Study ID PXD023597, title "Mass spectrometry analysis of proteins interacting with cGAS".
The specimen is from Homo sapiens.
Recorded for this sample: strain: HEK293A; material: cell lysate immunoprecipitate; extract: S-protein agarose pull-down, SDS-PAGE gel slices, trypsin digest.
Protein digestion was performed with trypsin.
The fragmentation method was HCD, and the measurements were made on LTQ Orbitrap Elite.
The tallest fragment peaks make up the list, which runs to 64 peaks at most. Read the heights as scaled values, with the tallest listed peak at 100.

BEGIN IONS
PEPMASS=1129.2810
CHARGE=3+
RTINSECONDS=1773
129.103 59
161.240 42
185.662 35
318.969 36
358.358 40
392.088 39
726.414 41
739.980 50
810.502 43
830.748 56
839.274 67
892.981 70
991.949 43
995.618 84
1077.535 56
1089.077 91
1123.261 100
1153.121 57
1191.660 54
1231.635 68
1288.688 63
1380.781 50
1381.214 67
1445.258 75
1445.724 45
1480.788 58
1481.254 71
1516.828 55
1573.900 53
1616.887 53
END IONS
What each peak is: y13 (1380.781); y14^2+ (726.414); y22^2+ (1089.077); y23^2+ (1153.121); y26^2+ (1288.688); y28^2+ (1381.214); y29^2+ (1445.258); y30^2+ (1480.788); b8 (810.502); precursor-18^3+ (1123.261)
Best hit: KILAAQGQLSAQGGAQPSVEAPAAPRPTATQ[Deamidated]LTR - 45%; or another sequence or form - 55%
Measured neutral mass: 3384.821 Da